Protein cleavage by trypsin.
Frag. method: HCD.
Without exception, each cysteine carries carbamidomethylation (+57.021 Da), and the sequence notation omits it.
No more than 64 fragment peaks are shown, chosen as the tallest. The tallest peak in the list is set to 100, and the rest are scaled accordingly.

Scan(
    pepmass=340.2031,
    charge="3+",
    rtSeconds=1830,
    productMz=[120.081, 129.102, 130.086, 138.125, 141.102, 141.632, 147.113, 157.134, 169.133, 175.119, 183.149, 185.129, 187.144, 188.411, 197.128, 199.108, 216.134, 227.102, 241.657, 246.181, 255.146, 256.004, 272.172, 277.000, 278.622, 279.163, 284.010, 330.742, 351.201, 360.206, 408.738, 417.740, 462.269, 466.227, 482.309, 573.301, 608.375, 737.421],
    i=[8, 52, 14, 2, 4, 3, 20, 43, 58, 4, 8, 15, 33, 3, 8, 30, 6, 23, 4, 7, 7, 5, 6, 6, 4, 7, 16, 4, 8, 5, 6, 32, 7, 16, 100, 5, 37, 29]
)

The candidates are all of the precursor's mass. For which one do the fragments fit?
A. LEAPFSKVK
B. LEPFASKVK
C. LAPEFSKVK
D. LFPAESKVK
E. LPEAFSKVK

C, sequence LAPEFSKVK.

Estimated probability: 0.99
Peaks accounted for: imm F (120.081), y1-H2O (129.102), y1-NH3 (130.086), y1 (147.113), a2 (157.134), b2 (185.129), y2 (246.181), y6-H2O^2+ (360.206), y7-H2O^2+ (408.738), y7^2+ (417.740), int FSKV (462.269), y5 (608.375), y6 (737.421)